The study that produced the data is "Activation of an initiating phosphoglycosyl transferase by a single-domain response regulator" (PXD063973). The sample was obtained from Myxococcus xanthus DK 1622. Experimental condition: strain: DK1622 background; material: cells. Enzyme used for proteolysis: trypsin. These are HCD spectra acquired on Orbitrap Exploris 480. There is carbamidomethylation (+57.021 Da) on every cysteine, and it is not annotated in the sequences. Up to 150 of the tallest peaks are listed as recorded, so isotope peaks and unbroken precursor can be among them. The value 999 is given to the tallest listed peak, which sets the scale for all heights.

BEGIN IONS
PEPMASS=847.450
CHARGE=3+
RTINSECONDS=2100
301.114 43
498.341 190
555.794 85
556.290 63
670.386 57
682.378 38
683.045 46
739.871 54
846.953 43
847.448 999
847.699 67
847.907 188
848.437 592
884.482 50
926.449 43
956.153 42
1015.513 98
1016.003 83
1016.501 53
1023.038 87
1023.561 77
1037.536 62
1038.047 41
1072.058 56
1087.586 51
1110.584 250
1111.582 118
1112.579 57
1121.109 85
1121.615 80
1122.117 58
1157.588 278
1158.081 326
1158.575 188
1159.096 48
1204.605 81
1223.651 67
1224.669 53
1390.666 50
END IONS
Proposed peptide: ILGNLDDDGYLKLPEVDGDPLIR
Match confidence: good, 90%
Other possibilities: none
Mods: none
Chemical formula: C113H182N28O38
Monoisotopic mass: 2539.3170 Da
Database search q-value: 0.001
Source protein: RNA polymerase sigma-54 factor (rpoN, Q1DDF1)
Location: 169-191
Organism: Myxococcus xanthus
Ions assigned: y4 = 498.34, y6 = 670.39, y8 = 884.48, y10 = 1110.58, y10^2 = 555.79, y11 = 1223.65, y18^2 = 1015.51, y19^2 = 1072.06, y21^2 = 1157.59, p^3 = 847.45, y10+i = 1111.58, y10+2i = 1112.58, y21^2+i = 1158.08, y21^2+2i = 1158.58